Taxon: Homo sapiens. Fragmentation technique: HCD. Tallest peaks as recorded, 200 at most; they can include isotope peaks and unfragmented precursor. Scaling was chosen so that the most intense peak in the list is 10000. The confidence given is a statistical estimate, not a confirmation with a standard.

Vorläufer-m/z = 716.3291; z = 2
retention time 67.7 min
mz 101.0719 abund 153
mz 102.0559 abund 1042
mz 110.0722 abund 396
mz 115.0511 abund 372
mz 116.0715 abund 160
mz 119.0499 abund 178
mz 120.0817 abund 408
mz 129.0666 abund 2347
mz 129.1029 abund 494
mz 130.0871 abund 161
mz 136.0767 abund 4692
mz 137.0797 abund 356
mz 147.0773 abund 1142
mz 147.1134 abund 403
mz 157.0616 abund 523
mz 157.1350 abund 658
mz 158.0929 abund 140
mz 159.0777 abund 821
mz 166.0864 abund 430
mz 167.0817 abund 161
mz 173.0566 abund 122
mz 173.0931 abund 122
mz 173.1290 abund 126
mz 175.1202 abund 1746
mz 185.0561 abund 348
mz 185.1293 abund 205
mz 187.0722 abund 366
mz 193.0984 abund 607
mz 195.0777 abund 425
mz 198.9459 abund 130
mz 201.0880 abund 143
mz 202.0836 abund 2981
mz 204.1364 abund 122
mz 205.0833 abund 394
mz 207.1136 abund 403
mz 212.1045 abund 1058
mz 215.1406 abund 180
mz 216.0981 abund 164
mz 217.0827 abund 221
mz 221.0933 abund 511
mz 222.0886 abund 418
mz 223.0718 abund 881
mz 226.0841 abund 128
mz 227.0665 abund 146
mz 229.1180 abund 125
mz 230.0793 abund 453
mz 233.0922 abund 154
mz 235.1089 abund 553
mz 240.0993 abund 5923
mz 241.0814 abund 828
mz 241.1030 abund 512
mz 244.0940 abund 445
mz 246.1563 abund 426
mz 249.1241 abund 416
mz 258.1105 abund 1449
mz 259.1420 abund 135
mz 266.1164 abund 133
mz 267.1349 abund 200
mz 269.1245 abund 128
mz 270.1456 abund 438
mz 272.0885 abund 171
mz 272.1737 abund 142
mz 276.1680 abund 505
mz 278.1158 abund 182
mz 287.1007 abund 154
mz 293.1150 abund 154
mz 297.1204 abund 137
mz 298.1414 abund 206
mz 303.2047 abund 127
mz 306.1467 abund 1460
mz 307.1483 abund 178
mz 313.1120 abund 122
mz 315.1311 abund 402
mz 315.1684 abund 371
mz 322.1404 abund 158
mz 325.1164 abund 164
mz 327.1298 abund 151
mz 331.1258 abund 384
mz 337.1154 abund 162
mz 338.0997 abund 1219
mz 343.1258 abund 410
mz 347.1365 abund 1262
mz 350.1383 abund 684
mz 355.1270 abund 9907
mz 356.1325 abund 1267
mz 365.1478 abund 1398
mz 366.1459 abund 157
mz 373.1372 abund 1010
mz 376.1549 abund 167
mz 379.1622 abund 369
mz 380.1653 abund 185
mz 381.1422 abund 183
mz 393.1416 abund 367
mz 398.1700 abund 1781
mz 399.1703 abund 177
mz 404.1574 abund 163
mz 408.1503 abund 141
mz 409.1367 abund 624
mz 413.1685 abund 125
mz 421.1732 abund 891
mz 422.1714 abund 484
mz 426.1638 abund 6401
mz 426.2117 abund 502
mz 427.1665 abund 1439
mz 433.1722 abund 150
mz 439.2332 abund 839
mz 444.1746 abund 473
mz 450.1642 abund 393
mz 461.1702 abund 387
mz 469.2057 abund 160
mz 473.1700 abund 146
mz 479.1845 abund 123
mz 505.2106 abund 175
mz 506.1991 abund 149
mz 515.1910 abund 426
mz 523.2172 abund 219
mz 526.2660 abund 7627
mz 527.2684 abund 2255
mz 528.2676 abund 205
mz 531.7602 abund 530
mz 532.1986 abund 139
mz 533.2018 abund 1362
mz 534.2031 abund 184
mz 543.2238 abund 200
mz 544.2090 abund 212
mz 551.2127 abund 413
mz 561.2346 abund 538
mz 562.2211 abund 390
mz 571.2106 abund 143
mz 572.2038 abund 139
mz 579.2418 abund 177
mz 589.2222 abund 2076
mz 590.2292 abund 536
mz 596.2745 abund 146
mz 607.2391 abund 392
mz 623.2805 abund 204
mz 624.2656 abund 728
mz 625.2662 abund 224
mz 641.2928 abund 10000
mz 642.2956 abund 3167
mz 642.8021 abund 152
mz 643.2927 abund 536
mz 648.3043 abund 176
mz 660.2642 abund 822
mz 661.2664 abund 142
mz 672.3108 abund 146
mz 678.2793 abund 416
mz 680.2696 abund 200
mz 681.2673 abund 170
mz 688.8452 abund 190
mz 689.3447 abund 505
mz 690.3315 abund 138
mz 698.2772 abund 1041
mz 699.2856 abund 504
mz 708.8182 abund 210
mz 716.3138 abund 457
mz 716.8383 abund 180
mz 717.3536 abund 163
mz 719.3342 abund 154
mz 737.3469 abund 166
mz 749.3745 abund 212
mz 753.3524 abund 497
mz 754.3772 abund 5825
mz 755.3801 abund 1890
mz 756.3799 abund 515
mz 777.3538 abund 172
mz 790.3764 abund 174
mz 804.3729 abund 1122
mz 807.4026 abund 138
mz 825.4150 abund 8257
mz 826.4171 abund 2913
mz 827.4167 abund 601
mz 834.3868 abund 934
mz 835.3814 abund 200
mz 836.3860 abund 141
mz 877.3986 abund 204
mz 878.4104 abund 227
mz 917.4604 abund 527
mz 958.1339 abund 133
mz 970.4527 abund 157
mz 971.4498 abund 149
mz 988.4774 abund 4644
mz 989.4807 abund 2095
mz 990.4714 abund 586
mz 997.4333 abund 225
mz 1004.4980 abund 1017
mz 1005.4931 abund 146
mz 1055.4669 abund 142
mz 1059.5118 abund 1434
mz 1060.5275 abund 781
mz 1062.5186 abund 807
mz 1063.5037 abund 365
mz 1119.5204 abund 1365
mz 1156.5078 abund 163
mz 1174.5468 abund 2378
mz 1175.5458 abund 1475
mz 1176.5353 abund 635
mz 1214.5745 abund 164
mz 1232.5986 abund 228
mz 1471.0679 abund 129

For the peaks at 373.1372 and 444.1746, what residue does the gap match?
Difference 71.0374, in line with alanine (A) (residue mass 71.0371).

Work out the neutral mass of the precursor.
First m/z − 1.00728, then × 2: 1430.644 Da.

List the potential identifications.
EQDAYAIN[+0.9840]SYTR
Confidence: 0.99
Next best: none close

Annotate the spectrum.
175.1202: y1+ +R, 276.1680: y2+ +T, 439.2332: y3+ +Y, 526.2660: y4+ +S, 641.2928: y5+ +N[+0.9840], 754.3772: y6+ +I, 825.4150: y7+ +A, 988.4774: y8+ +Y, 1059.5118: y9+ +A, 1174.5468: y10+ +D, 258.1105: b2+ +EQ, 373.1372: b3+ +D, 444.1746: b4+ +A, 607.2391: b5+ +Y, 678.2793: b6+ +A, 158.0929: y1-NH3+, 259.1420: y2-NH3+, 623.2805: y5-H2O+, 624.2656: y5-NH3+, 737.3469: y6-NH3+, 807.4026: y7-H2O+, 240.0993: b2-H2O+, 241.0814: b2-NH3+, 355.1270: b3-H2O+, 426.1638: b4-H2O+, 660.2642: b6-H2O+, 102.0559: a1+, 579.2418: a5+, 157.1350: int. AI-CO, 159.0777: int. DA-CO, 185.1293: int. AI, 187.0722: int. DA, 207.1136: int. AY-CO, 216.0981: int. QD-CO, 229.1180: int. IN[+0.9840], 235.1089: int. AY, 244.0940: int. QD, 306.1467: int. AYA, 315.1311: int. QDA, 350.1383: int. DAY, 421.1732: int. DAYA, 101.0719: imm. Q, 136.0767: imm. Y, 137.0797: imm. Y iso1, 241.1030: b2-H2O+ iso1, 307.1483: int. AYA iso1, 356.1325: b3-H2O+ iso1, 427.1665: b4-H2O+ iso1, 527.2684: y4+ iso1, 528.2676: y4+ iso2, 625.2662: y5-NH3+ iso1, 642.2956: y5+ iso1, 661.2664: b6-H2O+ iso1, 755.3801: y6+ iso1, 756.3799: y6+ iso2, 826.4171: y7+ iso1, 827.4167: y7+ iso2, 989.4807: y8+ iso1, 1175.5458: y10+ iso1

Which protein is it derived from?
Acetyl-CoA acetyltransferase, mitochondrial (ACAT1, P24752), residues 210 to 221.

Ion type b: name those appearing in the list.
b2, b3, b4, b5 and b6.

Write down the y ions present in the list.
y1, y2, y3, y4, y5, y6, y7, y8, y9 and y10.

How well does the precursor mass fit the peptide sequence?
Theoretical m/z = 716.3230, thus error = +8.6 ppm.